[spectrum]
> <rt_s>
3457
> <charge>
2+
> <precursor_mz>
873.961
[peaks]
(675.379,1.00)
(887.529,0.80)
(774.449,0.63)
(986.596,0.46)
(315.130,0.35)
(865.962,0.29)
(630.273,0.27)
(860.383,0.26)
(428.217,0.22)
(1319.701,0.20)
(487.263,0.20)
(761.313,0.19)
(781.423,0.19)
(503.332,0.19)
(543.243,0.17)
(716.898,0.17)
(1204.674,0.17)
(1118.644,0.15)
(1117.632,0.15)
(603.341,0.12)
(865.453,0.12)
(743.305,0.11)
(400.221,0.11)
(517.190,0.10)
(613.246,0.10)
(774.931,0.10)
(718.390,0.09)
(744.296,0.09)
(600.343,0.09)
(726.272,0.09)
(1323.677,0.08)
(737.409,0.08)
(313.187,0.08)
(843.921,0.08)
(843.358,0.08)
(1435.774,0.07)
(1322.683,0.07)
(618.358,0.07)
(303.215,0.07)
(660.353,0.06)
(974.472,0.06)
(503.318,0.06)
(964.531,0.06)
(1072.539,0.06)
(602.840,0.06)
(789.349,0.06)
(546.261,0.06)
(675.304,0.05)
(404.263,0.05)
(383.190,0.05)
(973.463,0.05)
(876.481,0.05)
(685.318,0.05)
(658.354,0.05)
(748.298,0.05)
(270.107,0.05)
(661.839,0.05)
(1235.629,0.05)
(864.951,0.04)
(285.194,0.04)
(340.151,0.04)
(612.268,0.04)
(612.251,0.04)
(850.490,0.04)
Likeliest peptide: ANEIDSMVLVGDVTKR (prob. 99%)
Theoretical neutral mass: 1745.8982 Da
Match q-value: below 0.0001
Observed mass: 1745.907 Da
Residues whose order the peaks leave open: A1-N2, K15-R16
Fragment ions: 303.215 y2, 404.263 y3, 503.332 y4, 618.358 y5, 675.379 y6, 774.449 y7, 887.529 y8, 986.596 y9, 1117.632 y10, 1204.674 y11, 602.840 y11 2+, 1319.701 y12, 660.353 y12 2+, 716.898 y13 2+, 781.423 y14 2+, 315.130 b3, 428.217 b4, 543.243 b5, 630.273 b6, 761.313 b7, 860.383 b8, 973.463 b9, 1072.539 b10, 600.343 y5-H2O, 658.354 y6-NH3, 612.268 b6-H2O, 613.246 b6-NH3, 743.305 b7-H2O, 744.296 b7-NH3, 843.358 b8-NH3, 400.221 a4, 864.951 precursor-H2O 2+, 865.453 precursor-NH3 2+, 1118.644 y10 isotope

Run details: The biological source of the sample is Adineta vaga. Proteins were digested with trypsin. These spectra were measured on timsTOF Pro.